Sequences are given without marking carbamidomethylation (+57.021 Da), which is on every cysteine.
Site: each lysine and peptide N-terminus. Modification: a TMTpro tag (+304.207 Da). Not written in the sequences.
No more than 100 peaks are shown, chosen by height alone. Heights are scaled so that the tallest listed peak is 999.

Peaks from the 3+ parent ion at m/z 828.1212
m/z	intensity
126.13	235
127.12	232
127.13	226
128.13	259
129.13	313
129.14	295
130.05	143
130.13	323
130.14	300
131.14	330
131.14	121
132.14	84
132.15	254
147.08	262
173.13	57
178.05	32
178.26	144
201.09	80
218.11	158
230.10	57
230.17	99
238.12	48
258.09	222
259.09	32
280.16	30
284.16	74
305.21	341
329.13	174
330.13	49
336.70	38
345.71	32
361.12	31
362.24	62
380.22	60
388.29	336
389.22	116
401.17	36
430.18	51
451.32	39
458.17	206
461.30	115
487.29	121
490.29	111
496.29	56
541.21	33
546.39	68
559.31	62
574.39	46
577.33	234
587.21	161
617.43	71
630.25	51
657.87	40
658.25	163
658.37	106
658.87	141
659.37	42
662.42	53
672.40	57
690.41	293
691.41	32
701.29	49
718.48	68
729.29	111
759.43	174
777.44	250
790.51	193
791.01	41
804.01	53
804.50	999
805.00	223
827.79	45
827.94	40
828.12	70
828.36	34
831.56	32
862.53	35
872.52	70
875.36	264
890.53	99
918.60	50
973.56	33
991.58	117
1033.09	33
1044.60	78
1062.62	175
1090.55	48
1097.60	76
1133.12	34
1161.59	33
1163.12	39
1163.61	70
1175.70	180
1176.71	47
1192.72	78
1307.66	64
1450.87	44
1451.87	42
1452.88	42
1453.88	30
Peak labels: 147.08 (y1+); 218.11 (y2+); 875.36 (y8+); 1307.66 (y9+); 362.24 (b1+); 490.29 (b2+); 577.33 (b3+); 690.41 (b4+); 777.44 (b5+); 890.53 (b6+); 991.58 (b7+); 1062.62 (b8+); 1175.70 (b9+); 804.50 (b10++); 1033.09 (b14++); 1097.60 (b15++); 1133.12 (b16++); 201.09 (y2-NH3+); 401.17 (y4-NH3+); 559.31 (b3-H2O+); 672.40 (b4-H2O+); 759.43 (b5-H2O+); 872.52 (b6-H2O+); 973.56 (b7-H2O+); 1044.60 (b8-H2O+); 662.42 (a4+); 862.53 (a6+); 828.12 (prec+++); 230.10 (int. PC-CO); 258.09 (int. PC); 259.09 (int. EE); 329.13 (int. PCA); 330.13 (int. AEE); 361.12 (int. CAE); 458.17 (int. PCAE); 546.39 (int. IK); 587.21 (int. PCAEE); 617.43 (int. AIK); 658.25 (int. PCAEEA); 718.48 (int. TAIK); 305.21 (tag ion); 126.13 (reporter ion); 127.12 (reporter ion); 127.13 (reporter ion); 128.13 (reporter ion); 129.13 (reporter ion); 129.14 (reporter ion); 130.13 (reporter ion); 130.14 (reporter ion); 131.14 (reporter ion); 131.14 (reporter ion); 132.14 (reporter ion); 132.15 (reporter ion); 691.41 (b4+ isotope); 805.00 (b10++ isotope); 1176.71 (b9+ isotope)
Peptide matches:
1. GQSISITAIKPCAEEAAQ | 0.99
PTMs: only the fixed ones
Formula: C94[13C]14H182N24[15N]4O35S
Precursor error: +0.9 ppm
Backbone bonds with an ion: 14 of 17
Taxon: Mus musculus
Order not fixed by the main ion series: P11-E14

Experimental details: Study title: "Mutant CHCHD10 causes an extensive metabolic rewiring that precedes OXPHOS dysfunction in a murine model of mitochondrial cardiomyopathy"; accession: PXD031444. Biological source: Mus musculus. The sample: material: heart. Cleaved with trypsin. The spectra come from Orbitrap Fusion Lumos, and fragmentation was by HCD.